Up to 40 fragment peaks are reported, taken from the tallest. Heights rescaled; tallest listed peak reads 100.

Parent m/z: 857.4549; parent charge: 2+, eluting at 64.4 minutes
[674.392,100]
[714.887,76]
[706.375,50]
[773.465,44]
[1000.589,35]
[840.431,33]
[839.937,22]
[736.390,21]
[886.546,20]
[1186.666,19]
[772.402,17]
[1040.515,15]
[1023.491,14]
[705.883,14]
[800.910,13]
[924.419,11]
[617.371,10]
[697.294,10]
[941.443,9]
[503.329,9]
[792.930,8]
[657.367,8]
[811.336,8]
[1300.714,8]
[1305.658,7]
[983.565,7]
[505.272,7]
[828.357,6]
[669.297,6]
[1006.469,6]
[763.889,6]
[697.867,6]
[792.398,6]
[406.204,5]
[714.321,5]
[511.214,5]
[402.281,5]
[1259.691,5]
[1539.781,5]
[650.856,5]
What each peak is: 402.28 = y3 +VKR | 503.33 = y4 +T | 617.37 = y5 +N | 674.39 = y6 +G | 773.47 = y7 +V | 886.55 = y8 +L | 1000.59 = y9 +N | 1186.67 = y10 +W | 1300.71 = y11 +N | 650.86 = y11^2 | 714.89 = y12^2 +Q | 772.40 = y13^2 +D | 800.91 = y14^2 +G | 714.32 = b6 | 828.36 = b7 +N | 941.44 = b8 +L | 1040.52 = b9 +V | 1539.78 = b14 | 657.37 = y6-NH3 | 983.57 = y9-NH3 | 705.88 = y12-H2O^2 | 706.38 = y12-NH3^2 | 763.89 = y13-NH3^2 | 792.40 = y14-NH3^2 | 511.21 = b5-NH3 | 697.29 = b6-NH3 | 811.34 = b7-NH3 | 924.42 = b8-NH3 | 1023.49 = b9-NH3
Plausible peptides: {"IGDQNWNLVGNTVKR": "99%"}
Mass error: -0.3 ppm | Matched intensity: 81% | Backbone bonds with an ion: 13 of 14 | Measured neutral mass: 1712.895 Da | Order taken from the database: V13-K14

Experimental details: Experimental condition: organism: acid mine drainage microbial community; material: biofilm; time: time point 0; setting: laboratory bioreactor, 40 °C, aerobic. Protease for the digest: trypsin. Fragmentation: CID; instrument: LTQ Orbitrap Velos.